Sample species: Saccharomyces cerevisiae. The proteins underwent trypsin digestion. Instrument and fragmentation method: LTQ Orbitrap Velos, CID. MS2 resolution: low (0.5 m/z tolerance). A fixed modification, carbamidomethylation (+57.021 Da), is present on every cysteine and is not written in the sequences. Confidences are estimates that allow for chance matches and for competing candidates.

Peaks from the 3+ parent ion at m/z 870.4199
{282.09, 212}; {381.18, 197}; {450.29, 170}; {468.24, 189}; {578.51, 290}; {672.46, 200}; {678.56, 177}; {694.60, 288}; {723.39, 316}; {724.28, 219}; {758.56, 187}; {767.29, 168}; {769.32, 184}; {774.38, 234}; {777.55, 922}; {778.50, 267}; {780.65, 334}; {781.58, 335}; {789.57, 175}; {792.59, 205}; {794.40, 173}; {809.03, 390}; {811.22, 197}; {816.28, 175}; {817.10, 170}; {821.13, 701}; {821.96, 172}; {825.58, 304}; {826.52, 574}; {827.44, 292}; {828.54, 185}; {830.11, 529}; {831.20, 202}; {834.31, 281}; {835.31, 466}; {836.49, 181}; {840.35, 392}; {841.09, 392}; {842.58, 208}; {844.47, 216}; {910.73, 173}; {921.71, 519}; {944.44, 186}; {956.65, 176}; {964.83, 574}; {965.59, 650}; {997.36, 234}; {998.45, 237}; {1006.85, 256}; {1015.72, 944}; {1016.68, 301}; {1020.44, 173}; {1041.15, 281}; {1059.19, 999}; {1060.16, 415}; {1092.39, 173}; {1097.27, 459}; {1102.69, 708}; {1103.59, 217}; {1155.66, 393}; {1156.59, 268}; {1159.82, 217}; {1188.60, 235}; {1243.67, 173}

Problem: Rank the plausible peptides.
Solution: YAGNSSTSNSSPLTSPHELTVQFGK
Match probability: 0.99

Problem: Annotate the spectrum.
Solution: 578.51: y(5) | 672.46: y(12)^2+ | 777.55: y(14)^2+ | 792.59: y(7) | 821.13: y(15)^2+ | 921.71: y(8) or y(17)^2+ | 1015.72: y(19)^2+ | 1059.19: y(20)^2+ | 1102.69: y(21)^2+ | 1155.66: y(10) | 1156.59: y(10) iso1 | 1159.82: y(22)^2+

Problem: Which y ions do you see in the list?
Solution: y5, y7, y10, y12, y14, y15, y19, y20, y21 and y22.

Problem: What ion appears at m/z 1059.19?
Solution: The signal at m/z 1059.19 corresponds to y(20)^2+, namely the last 20 residues (STSNSSPLTSPHELTVQFGK), charge 2+.

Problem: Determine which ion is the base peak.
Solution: The ion at m/z 1059.19 is y(20)^2+, corresponding to the last 20 residues (STSNSSPLTSPHELTVQFGK), charge 2+.